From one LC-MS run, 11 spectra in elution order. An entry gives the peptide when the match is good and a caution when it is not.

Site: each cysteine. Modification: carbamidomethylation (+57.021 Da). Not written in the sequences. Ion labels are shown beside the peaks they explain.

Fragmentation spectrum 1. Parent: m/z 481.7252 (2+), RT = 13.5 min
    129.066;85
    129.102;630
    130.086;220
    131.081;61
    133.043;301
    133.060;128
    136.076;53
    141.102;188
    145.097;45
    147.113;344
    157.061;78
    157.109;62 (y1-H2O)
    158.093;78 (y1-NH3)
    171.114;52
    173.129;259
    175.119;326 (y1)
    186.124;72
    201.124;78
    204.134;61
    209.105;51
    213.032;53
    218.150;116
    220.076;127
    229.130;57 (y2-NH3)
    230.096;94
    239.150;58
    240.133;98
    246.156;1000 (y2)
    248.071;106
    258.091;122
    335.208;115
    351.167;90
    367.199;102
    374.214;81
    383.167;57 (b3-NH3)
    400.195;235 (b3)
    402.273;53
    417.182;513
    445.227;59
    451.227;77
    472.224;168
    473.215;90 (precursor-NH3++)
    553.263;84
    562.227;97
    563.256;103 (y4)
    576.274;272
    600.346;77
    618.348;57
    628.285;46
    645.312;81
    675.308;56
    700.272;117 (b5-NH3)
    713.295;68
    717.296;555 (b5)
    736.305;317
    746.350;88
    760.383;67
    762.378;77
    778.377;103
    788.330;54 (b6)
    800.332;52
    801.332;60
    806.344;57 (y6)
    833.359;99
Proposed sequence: RQDW(ox)DAR (confidence 55%)
Neutral mass: 961.436 Da

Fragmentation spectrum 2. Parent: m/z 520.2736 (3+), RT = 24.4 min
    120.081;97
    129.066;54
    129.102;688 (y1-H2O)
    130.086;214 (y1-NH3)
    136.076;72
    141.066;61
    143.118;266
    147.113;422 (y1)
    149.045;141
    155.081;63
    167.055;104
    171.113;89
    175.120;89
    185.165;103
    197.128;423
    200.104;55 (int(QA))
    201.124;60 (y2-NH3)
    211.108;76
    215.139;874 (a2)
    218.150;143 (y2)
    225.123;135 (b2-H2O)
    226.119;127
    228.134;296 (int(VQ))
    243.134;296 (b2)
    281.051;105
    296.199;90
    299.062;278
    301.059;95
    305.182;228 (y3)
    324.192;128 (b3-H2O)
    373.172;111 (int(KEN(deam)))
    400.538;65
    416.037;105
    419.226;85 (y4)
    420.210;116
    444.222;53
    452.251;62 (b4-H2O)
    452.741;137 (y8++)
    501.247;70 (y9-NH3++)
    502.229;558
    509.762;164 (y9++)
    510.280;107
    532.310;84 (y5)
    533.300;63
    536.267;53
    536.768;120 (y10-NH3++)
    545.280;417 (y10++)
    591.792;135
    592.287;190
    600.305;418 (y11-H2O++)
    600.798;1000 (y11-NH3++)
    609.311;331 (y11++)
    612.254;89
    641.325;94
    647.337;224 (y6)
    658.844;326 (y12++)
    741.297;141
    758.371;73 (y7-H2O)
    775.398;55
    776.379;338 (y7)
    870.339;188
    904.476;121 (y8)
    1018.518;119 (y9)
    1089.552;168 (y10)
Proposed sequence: ELVQANKEN(deam)LNSAK (confidence 75%) / ELVQANKENLN(deam)SAK (confidence 25%)
The peaks do not settle the modification site.
Species: Dicentrarchus labrax; Neutral mass: 1557.799 Da

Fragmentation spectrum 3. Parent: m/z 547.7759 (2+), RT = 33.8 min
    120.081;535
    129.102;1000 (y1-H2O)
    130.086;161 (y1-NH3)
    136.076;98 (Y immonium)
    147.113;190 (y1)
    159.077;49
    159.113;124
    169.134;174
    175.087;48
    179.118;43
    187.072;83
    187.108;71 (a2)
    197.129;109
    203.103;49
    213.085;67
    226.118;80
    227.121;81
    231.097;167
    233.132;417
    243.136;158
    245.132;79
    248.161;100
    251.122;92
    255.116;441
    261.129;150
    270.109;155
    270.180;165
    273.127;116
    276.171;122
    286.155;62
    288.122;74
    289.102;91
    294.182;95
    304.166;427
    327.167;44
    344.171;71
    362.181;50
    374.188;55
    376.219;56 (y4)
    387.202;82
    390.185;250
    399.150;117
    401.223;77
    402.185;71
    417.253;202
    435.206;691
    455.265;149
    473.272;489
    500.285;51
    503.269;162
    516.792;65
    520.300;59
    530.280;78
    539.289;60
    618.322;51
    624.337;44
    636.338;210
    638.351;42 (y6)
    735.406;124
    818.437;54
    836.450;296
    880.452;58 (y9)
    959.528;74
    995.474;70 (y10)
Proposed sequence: VDGGQVYTAGK (confidence 90%)
Modifications: none; Error: -2.9 ppm; Matched intensity: 18%; Neutral mass: 1093.537 Da

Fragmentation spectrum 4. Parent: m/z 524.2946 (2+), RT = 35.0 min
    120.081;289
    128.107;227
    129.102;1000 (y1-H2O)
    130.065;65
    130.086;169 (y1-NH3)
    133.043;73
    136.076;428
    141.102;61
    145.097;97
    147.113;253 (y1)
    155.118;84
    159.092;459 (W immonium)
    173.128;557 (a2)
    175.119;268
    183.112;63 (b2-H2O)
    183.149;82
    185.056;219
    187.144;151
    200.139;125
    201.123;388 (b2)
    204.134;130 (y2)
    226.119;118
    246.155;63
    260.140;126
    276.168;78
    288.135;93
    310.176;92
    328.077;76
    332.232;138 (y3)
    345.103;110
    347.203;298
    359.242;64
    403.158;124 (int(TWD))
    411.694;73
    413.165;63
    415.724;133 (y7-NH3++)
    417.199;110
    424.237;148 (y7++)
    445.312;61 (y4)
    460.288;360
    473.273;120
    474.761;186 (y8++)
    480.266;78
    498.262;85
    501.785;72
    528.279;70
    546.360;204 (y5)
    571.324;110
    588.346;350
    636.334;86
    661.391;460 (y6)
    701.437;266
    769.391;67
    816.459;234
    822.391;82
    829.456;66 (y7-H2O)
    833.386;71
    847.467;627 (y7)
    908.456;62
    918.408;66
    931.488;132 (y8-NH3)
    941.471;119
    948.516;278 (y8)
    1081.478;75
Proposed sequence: VTWDTLKGK (confidence 99%)
Modifications: none; Error: -1.3 ppm; Matched intensity: 49%; Neutral mass: 1046.575 Da

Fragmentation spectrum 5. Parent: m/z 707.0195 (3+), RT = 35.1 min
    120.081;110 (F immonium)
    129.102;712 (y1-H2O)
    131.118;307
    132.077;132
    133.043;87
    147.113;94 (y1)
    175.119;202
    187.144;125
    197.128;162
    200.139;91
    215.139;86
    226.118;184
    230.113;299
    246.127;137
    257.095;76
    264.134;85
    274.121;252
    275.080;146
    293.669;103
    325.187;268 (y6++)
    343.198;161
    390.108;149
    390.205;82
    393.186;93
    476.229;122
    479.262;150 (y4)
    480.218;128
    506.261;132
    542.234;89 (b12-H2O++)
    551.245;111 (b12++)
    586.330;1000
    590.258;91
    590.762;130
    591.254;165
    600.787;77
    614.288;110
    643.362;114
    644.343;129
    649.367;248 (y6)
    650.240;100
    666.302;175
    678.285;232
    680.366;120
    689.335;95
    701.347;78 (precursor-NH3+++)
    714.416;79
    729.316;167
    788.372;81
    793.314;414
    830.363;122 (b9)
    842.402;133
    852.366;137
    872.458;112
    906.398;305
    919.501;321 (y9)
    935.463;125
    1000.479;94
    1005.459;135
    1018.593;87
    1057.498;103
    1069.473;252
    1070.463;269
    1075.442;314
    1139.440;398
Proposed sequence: DGGKGDKGDP(ox)GTVGNVGLGFQK (confidence 40%)
Neutral mass: 2118.037 Da

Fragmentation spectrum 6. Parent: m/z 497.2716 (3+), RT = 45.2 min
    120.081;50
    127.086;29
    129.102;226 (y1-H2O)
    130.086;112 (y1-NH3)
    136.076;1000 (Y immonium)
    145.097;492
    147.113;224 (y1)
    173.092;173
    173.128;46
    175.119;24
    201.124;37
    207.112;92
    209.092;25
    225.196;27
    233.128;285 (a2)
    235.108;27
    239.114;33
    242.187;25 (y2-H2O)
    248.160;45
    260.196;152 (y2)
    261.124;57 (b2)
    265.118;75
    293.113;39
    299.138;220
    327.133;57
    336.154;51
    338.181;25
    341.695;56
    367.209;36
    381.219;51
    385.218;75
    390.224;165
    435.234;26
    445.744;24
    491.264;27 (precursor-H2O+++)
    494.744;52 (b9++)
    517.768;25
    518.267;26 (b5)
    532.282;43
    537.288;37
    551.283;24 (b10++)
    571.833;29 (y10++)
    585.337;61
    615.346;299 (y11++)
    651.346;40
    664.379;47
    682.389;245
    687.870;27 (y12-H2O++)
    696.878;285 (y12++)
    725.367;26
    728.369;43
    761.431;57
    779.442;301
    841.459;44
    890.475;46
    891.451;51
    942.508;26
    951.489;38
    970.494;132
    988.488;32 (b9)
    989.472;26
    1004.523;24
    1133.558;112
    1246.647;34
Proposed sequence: PYSAVRGEQLEIK (confidence 50%) / PYSAVRGEQIEIK (confidence 50%)
Leucine and isoleucine cannot be told apart here.
Neutral mass: 1488.793 Da

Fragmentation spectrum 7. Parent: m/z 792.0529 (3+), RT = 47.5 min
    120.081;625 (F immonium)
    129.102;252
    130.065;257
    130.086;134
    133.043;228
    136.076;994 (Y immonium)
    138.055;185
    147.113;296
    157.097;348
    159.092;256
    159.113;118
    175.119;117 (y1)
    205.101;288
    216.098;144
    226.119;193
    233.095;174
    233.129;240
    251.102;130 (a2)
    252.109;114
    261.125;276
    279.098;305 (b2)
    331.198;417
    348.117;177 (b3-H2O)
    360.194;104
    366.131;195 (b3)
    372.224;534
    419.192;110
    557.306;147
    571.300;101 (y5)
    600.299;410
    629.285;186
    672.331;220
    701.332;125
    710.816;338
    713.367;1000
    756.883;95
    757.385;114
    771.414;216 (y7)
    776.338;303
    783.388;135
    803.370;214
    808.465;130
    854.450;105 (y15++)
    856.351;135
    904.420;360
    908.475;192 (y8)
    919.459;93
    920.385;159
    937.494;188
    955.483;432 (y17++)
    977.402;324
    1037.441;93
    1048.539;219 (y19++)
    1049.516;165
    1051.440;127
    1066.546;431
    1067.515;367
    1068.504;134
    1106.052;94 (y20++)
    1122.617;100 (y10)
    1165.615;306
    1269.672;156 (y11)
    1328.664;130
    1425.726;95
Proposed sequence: YN(deam)SVSDSTHLFTLHSISHATR (confidence 99%)
Modifications: deamidation on N2; Error: +0.8 ppm; Matched intensity: 27%; Species: Dicentrarchus labrax; Neutral mass: 2373.137 Da

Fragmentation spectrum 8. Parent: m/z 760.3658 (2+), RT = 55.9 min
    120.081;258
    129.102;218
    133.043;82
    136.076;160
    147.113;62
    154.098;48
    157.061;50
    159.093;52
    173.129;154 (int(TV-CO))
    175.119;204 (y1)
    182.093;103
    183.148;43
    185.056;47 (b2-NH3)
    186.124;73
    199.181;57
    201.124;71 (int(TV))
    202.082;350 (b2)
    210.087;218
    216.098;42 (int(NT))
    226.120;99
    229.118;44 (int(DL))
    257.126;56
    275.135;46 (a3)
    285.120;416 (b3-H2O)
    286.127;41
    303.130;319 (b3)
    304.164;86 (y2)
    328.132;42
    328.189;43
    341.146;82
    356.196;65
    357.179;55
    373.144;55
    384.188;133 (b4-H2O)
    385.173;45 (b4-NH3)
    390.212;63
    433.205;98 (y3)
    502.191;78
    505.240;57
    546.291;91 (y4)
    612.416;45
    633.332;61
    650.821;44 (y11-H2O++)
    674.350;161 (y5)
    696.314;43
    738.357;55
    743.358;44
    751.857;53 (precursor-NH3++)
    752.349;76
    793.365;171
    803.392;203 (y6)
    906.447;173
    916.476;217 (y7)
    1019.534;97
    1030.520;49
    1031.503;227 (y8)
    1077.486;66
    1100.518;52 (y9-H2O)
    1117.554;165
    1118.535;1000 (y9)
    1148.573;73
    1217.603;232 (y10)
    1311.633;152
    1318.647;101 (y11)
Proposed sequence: SNTVSDLQ(deam)QLEER (confidence 98%)
Modifications: deamidation on Q8; Error: +0.6 ppm; Matched intensity: 56%; Species: Dicentrarchus labrax; Neutral mass: 1518.717 Da

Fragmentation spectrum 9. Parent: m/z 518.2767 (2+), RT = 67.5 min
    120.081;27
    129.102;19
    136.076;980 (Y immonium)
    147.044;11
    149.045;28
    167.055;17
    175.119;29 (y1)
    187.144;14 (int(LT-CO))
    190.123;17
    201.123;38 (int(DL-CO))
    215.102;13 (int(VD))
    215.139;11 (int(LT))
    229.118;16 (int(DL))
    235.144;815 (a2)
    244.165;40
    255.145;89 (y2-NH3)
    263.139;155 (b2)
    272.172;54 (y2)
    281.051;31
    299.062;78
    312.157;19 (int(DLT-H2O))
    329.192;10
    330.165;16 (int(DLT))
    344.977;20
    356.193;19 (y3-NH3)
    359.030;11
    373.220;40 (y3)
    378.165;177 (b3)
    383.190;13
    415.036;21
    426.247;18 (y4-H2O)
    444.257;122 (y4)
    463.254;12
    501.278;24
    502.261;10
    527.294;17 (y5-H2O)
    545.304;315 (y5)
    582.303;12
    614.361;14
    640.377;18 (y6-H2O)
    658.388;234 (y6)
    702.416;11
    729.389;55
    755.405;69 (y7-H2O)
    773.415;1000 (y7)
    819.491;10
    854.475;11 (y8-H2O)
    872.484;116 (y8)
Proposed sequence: YVDLTATPR (confidence 99%)
Modifications: none; Error: -0.8 ppm; Matched intensity: 90%; Neutral mass: 1034.539 Da

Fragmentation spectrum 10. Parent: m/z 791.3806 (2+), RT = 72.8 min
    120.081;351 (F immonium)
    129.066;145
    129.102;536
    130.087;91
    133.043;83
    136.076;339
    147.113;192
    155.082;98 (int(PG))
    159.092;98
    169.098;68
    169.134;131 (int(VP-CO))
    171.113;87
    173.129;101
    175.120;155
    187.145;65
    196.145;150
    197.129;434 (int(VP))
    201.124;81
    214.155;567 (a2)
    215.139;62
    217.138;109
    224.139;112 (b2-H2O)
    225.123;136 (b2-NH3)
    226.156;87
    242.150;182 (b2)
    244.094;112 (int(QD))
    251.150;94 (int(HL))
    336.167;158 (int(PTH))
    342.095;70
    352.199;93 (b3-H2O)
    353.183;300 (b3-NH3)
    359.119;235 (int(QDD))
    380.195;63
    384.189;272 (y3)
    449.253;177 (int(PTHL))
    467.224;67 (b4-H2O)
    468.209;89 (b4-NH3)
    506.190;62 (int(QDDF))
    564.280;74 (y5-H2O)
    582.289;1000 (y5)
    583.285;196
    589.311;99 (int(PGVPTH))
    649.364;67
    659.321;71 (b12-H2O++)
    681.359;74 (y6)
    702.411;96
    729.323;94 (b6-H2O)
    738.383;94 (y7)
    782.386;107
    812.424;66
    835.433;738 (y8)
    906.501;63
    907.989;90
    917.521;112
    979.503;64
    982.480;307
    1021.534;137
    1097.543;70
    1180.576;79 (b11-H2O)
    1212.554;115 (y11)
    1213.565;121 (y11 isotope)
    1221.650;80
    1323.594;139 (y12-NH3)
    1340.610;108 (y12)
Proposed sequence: QIQDDFPGVPTHLD (confidence 99%)
Modifications: none; Error: -0.3 ppm; Matched intensity: 62%; Neutral mass: 1580.747 Da

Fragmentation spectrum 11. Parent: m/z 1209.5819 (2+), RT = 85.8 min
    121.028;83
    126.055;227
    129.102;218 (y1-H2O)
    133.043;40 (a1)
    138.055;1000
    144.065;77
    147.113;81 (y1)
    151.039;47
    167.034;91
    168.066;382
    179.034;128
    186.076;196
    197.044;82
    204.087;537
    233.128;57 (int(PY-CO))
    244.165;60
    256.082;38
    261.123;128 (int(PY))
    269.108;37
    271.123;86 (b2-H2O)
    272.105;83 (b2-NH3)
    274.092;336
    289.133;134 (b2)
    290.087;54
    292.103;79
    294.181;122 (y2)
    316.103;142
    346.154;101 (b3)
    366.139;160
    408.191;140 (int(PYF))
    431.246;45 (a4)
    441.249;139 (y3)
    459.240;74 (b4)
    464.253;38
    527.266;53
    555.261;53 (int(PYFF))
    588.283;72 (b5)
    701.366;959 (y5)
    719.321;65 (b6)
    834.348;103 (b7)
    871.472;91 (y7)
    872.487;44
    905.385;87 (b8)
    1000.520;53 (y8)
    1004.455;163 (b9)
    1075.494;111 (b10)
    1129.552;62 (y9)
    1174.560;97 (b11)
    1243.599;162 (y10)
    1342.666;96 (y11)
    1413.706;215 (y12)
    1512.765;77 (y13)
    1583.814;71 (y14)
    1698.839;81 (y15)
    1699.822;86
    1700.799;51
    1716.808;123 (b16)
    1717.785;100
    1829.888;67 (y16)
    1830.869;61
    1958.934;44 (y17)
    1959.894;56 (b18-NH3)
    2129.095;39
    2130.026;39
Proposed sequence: CKGLEMDAVAVNEEGIPYFFK selected as M+1 (confidence 99%)
Modifications: only the fixed ones; Matched intensity: 51%; Neutral mass: 2417.149 Da (M+1 peak)

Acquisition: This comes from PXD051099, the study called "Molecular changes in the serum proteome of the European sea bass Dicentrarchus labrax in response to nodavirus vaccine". In terms of species, the sample is from Dicentrarchus labrax. Recorded for this sample: material: blood serum. The protease here was trypsin. Spectrometer: Orbitrap Exploris 480.